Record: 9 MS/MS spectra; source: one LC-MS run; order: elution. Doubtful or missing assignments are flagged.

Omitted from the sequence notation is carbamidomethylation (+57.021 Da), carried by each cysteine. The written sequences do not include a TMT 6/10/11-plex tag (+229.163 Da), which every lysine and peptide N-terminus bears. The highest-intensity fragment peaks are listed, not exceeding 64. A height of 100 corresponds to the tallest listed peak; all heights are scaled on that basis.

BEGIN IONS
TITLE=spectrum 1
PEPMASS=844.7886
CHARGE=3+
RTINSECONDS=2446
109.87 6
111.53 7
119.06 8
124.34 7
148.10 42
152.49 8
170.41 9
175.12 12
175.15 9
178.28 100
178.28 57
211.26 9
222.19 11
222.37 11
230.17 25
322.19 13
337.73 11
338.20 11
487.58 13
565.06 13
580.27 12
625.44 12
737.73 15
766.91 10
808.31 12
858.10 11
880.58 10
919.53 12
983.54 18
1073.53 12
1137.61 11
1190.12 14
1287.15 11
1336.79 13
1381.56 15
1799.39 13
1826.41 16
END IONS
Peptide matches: no confident match

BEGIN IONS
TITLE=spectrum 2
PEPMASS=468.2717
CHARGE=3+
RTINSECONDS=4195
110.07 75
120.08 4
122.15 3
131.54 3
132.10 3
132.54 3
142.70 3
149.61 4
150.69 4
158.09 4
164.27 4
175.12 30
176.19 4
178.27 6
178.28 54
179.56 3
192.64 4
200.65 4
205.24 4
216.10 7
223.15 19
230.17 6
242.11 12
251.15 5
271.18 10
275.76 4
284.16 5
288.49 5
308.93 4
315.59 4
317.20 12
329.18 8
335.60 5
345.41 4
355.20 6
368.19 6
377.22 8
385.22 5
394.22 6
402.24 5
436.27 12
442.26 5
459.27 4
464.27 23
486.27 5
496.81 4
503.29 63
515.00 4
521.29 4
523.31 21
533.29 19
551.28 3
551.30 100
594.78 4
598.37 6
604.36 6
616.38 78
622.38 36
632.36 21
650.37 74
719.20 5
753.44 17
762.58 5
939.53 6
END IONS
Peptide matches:
  SFSVHITNLR	99%
Modified residues: only the fixed ones; Error: +0.1 ppm; Intensity explained: 77%; Bonds covered: 8 of 9
Peak assignments: 551.30 (b3), 616.38 (y5), 110.07 (imm(H)), 650.37 (b4), 503.29 (y4), 622.38 (a4), 175.12 (y1), 464.27 (b2), 523.31 (a3), 632.36 (b4-H2O), 533.29 (b3-H2O), 223.15 (internal-HI-CO), 753.44 (y6), 436.27 (a2), 317.20 (b1), 271.18 (y2-NH3), 377.22 (y6++), 329.18 (internal-ITN), 216.10 (internal-TN), 394.22 (b5++), 230.17 (whole tag), 598.37 (y5-H2O), 939.53 (y8), 442.26 (internal-ITNL), 486.27 (y4-NH3), 385.22 (y3-NH3), 251.15 (internal-HI), 402.24 (y3), 158.09 (y1-NH3), 120.08 (imm(F))

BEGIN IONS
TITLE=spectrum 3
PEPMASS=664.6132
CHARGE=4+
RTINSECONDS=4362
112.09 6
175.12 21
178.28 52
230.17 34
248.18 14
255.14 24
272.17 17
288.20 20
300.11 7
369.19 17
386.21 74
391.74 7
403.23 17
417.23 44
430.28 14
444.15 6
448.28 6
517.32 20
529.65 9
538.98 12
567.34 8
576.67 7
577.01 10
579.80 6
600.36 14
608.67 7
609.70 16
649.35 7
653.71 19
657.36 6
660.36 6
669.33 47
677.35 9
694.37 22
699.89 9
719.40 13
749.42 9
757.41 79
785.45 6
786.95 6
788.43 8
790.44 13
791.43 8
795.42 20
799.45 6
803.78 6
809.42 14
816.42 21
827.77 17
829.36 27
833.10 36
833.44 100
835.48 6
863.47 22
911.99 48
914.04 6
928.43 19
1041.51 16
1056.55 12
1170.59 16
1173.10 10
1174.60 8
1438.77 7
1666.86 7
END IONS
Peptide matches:
  SLSCRPPMVKLVCPADNPR	99%
Modified residues: only the fixed ones; Error: +0.5 ppm; Intensity explained: 58%; Bonds covered: 14 of 18
Peak assignments: 757.41 (b16+++), 386.21 (y3), 911.99 (y14++), 669.33 (y6), 417.23 (b5++), 230.17 (whole tag), 829.36 (y7), 255.14 (y2-NH3), 863.47 (y13++), 175.12 (y1), 816.42 (b5-NH3), 795.42 (b17+++), 517.32 (b3), 928.43 (y8), 272.17 (y2), 369.19 (y3-NH3), 1041.51 (y9), 609.70 (b12+++), 430.28 (b2), 538.98 (b10+++), 577.01 (b11+++ 13C), 749.42 (y11++), 677.35 (b4), 699.89 (y10++), 649.35 (a4), 576.67 (b11+++), 579.80 (b8++), 799.45 (b10-NH3++), 660.36 (y15+++), 444.15 (internal-CPAD), 914.04 (b12++), 112.09 (imm(R-NH3))

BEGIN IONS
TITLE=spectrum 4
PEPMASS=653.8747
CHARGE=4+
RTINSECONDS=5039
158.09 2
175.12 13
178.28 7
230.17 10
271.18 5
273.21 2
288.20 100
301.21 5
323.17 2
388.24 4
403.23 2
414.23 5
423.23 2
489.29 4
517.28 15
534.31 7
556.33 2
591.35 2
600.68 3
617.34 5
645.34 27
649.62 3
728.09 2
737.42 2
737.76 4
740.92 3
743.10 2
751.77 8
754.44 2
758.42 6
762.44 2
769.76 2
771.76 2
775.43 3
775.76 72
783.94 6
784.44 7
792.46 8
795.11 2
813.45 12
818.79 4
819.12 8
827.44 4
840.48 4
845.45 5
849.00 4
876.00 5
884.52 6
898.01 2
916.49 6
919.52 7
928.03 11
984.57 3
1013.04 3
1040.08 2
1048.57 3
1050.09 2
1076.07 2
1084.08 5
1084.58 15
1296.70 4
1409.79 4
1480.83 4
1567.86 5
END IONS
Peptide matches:
  ASEQLSALGEKARPALEDLR	99%
Modified residues: only the fixed ones; Error: -0.1 ppm; Intensity explained: 77%; Bonds covered: 13 of 19; Protein: Apolipoprotein A-I (APOA1, P02648)
Peak assignments: 288.20 (y2), 775.76 (b18+++), 645.34 (b4), 517.28 (b3), 175.12 (y1), 813.45 (y7), 928.03 (y15++), 230.17 (whole tag), 792.46 (y12++), 919.52 (y15-NH3++), 784.44 (y12-NH3++ 13C), 783.94 (y12-NH3++), 758.42 (b5), 916.49 (b7), 884.52 (y14++), 845.45 (b6), 271.18 (y2-NH3), 876.00 (y14-NH3++), 617.34 (a4), 301.21 (b1), 388.24 (b2), 849.00 (y13++), 737.76 (b17+++ 13C), 827.44 (b6-H2O), 840.48 (y13-NH3++), 489.29 (a3), 649.62 (parent-NH3++++), 984.57 (b15++), 600.68 (b13+++), 403.23 (y3), 737.42 (b17+++), 158.09 (y1-NH3), 273.21 (a1), 1040.08 (y17-NH3++)

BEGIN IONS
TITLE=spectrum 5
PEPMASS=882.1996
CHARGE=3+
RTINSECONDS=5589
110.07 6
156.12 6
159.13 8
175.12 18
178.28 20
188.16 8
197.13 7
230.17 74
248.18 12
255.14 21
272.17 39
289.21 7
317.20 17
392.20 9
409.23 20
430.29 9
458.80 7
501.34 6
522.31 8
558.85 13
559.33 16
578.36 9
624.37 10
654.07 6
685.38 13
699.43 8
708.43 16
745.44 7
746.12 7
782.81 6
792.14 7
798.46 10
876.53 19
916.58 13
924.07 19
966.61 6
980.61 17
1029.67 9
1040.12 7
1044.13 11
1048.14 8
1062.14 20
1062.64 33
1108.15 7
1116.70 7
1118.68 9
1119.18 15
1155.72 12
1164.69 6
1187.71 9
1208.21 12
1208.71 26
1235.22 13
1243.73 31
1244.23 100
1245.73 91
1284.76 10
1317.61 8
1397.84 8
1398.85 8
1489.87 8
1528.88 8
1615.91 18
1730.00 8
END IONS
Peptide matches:
  SIEKISMLEKIYIHPR	99%
Modified residues: only the fixed ones; Error: +0.6 ppm; Intensity explained: 56%; Bonds covered: 15 of 15; Protein: Prothrombin (F2, A0A8C0SEK6)
Peak assignments: 230.17 (whole tag), 272.17 (y2), 1062.64 (b12++ 13C), 255.14 (y2-NH3), 409.23 (y3), 1062.14 (b12++), 924.07 (b10++), 876.53 (parent-NH3+++), 1615.91 (y11), 175.12 (y1), 980.61 (b11++), 317.20 (b1), 559.33 (b3), 1119.18 (b13++ 13C), 916.58 (b4), 558.85 (b6++), 685.38 (y5), 1155.72 (y7), 624.37 (b7++), 798.46 (y6), 1284.76 (y8), 430.29 (b2), 1029.67 (b5), 392.20 (y3-NH3), 1118.68 (b13++), 578.36 (y7++), 1489.87 (b9), 522.31 (y4), 1398.85 (y9 13C), 699.43 (y9++), 1528.88 (y10), 1397.84 (y9), 1108.15 (y14++), 745.44 (b9++), 1116.70 (b6), 289.21 (a1), 458.80 (b4++), 110.07 (imm(H)), 1164.69 (y15++)

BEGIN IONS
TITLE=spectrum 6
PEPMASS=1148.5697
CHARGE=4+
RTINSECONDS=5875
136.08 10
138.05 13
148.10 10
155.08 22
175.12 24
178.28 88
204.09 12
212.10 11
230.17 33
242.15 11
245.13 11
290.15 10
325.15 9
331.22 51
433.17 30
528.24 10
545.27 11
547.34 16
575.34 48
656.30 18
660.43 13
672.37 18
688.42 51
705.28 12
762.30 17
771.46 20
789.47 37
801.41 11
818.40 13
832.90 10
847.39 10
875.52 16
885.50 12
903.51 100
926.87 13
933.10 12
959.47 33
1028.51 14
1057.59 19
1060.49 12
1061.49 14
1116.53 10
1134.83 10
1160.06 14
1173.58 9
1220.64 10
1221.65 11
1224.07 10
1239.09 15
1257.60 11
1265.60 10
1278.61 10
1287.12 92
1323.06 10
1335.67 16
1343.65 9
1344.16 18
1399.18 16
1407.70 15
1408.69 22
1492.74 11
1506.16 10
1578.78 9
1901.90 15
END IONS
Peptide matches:
  TPFITNPGYDTGNGIQLPGTSGQQPSVGQQMIFEEHGFRR	85%
  none of these	15%
Modified residues: only the fixed ones; Error: -1.2 ppm; Intensity explained: 67%; Bonds covered: 15 of 39
Peak assignments: 903.51 (b6), 1287.12 (y23++), 688.42 (b4), 331.22 (b1), 575.34 (b3), 789.47 (b5), 959.47 (y16++), 230.17 (whole tag), 433.17 (internal-PGYD), 175.12 (y1), 155.08 (internal-PG), 771.46 (b5-H2O), 1057.59 (b8), 1344.16 (y24++ 13C), 672.37 (y5), 875.52 (a6), 1399.18 (y25-NH3++), 1335.67 (b10), 547.34 (a3), 1901.90 (y35++), 1061.49 (y8-NH3 13C), 660.43 (a4), 1060.49 (y8-NH3), 885.50 (b6-H2O), 1492.74 (y27++), 801.41 (y6), 245.13 (internal-PF), 212.10 (internal-NP), 242.15 (internal-IQ), 1221.65 (b9 13C), 136.08 (imm(Y)), 528.24 (internal-PGTSGQ), 1220.64 (b9), 1278.61 (y23-NH3++), 1343.65 (y24++), 1173.58 (y9-NH3)

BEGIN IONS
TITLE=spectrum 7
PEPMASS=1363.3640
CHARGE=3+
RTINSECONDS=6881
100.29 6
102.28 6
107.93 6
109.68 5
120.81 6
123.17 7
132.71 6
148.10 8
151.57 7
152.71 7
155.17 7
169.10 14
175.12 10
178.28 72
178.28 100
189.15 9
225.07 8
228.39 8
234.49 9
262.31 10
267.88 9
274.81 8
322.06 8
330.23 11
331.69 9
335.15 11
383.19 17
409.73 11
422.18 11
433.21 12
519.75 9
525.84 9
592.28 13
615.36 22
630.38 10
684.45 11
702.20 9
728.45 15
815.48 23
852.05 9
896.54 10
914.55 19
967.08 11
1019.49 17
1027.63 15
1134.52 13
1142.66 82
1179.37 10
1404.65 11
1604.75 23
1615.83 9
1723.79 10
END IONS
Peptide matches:
  QTGVISVLDPGLDQQSAPAYTLTVQAADLQGEGLSCR	90%
Modified residues: only the fixed ones; Error: -0.8 ppm; Intensity explained: 43%; Bonds covered: 14 of 36; Protein: hydroxyisourate hydrolase (LOC489647, A0A8C0MZB2)
Peak assignments: 1142.66 (b9), 815.48 (b6), 1604.75 (y15), 615.36 (b4), 914.55 (b7), 383.19 (internal-LDPG), 1019.49 (y9), 1027.63 (b8), 728.45 (b5), 1134.52 (y10), 592.28 (y5), 433.21 (internal-PAYT), 330.23 (a1), 422.18 (y3), 1404.65 (y13), 335.15 (y2), 175.12 (y1), 896.54 (b7-H2O)

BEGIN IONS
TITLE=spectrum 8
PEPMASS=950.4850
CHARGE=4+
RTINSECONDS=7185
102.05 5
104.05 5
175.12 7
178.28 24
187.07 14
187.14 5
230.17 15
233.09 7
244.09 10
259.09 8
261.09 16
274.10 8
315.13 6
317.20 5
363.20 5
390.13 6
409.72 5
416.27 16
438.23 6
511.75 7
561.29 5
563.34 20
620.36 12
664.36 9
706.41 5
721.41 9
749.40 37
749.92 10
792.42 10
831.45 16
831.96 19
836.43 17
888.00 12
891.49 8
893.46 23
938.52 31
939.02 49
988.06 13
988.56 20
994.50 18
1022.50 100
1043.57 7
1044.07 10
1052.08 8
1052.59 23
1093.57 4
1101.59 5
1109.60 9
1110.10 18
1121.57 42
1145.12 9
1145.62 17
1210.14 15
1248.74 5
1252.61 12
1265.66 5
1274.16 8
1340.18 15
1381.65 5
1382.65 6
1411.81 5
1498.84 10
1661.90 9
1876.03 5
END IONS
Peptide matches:
  SVFGESGEVMEEADQVTLYSYKVQSTITSR	99%
Modified residues: only the fixed ones; Error: +0.9 ppm; Intensity explained: 87%; Bonds covered: 26 of 29
Peak assignments: 1022.50 (b8), 939.02 (y14++ 13C), 1121.57 (b9), 749.40 (b5), 938.52 (y14++), 893.46 (b7), 563.34 (b3), 988.56 (y15++ 13C), 831.96 (y12++ 13C), 994.50 (a8), 1110.10 (y17++ 13C), 836.43 (b6), 1145.62 (y18++ 13C), 416.27 (b2), 261.09 (internal-ME), 831.45 (y12++), 230.17 (whole tag), 187.07 (internal-GE), 988.06 (y15++), 620.36 (b4), 1252.61 (b10), 888.00 (y13++), 1044.07 (y16-NH3++ 13C), 792.42 (y7), 749.92 (y11++), 1498.84 (y11), 244.09 (internal-DQ), 1109.60 (y17++), 664.36 (y6), 1145.12 (y18++), 721.41 (a5), 1661.90 (y12), 274.10 (internal-GES), 1052.08 (y16++), 891.49 (y8), 1274.16 (y20++), 259.09 (internal-EE), 175.12 (y1), 233.09 (internal-ME-CO), 1043.57 (y16-NH3++), 1382.65 (b11 13C), 390.13 (internal-MEE), 315.13 (internal-ADQ), 363.20 (y3), 706.41 (y10++), 317.20 (b1), 1411.81 (y10), 1381.65 (b11), 1248.74 (y9), 102.05 (imm(E)), 1876.03 (y14), 104.05 (imm(M)), 1093.57 (a9)

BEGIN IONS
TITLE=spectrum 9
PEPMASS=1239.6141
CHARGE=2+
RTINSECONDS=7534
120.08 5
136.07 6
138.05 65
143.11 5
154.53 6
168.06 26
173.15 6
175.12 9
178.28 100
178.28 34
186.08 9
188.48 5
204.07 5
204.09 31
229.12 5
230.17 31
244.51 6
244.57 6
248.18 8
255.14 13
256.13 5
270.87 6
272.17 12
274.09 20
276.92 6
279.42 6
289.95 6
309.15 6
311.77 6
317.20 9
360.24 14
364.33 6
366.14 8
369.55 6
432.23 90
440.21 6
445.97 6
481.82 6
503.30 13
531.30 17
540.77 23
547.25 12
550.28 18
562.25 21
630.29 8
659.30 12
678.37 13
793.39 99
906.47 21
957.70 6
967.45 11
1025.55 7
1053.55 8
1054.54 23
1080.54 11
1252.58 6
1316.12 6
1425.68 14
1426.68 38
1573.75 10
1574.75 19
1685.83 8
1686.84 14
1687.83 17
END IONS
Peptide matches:
  SDVFDIFPGTYQTVEMFPR	99%
Modified residues: only the fixed ones; Error: -0.1 ppm; Intensity explained: 42%; Bonds covered: 10 of 18
Peak assignments: 793.39 (b5), 432.23 (b2), 230.17 (whole tag), 906.47 (b6), 550.28 (y4), 1687.83 (y14 13C2), 531.30 (b3), 1686.84 (y14 13C), 1425.68 (y12), 255.14 (y2-NH3), 678.37 (b4), 503.30 (a3), 272.17 (y2), 547.25 (internal-PGTYQ), 317.20 (b1), 175.12 (y1), 1685.83 (y14), 1053.55 (b7), 1025.55 (a7), 136.07 (imm(Y)), 120.08 (imm(F)), 256.13 (internal-PGT)

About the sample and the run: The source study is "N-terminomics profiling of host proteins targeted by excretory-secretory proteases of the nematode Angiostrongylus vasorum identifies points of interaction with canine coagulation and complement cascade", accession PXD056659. The study's record names Canis lupus familiaris and Angiostrongylus vasorum. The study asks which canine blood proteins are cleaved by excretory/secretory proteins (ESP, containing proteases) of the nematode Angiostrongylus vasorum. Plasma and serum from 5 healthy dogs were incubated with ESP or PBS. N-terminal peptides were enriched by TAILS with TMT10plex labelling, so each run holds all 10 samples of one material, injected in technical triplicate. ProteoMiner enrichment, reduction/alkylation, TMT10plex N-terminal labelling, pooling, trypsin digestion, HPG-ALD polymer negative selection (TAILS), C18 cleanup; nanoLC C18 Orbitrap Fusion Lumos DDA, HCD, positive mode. Sample details: material: plasma (citrate); health: healthy; tmt channels: Angiostrongylus vasorum ESP-treated and PBS control, 5 dogs each; extract: post-polymer N-terminal peptides (TAILS). Proteolytic enzyme: trypsin. Measured on Orbitrap Fusion Lumos (HCD).